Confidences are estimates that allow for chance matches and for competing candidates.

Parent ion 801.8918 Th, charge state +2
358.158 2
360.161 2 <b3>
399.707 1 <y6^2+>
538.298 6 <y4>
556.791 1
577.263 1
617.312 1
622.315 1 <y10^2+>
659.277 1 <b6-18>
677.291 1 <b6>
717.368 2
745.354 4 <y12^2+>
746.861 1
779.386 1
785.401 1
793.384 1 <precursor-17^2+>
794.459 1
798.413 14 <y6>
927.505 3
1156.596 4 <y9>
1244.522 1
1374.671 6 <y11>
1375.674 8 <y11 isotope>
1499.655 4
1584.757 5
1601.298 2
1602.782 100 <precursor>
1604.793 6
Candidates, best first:
  LDMSTEKPYYVTR	0.99
Modified residues: none
Mass error: -4.3 ppm
Matched intensity: 82%
Cleavages seen: 7 of 12
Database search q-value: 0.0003
Protein match: DUF2911 domain-containing protein (SAMN05444388_11577, A0A1M5V0K1)
Species: Flavobacterium johnsoniae
Measured neutral mass: 1601.769 Da
Termini: one end was not made by the enzyme
Stretches of unproven order: T5-E6, P8-Y9, Y10-R13

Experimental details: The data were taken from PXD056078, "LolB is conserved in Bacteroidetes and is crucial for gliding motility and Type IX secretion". Taxon: Flavobacterium johnsoniae. Proteins were proteolysed with trypsin. Recorded on timsTOF Pro.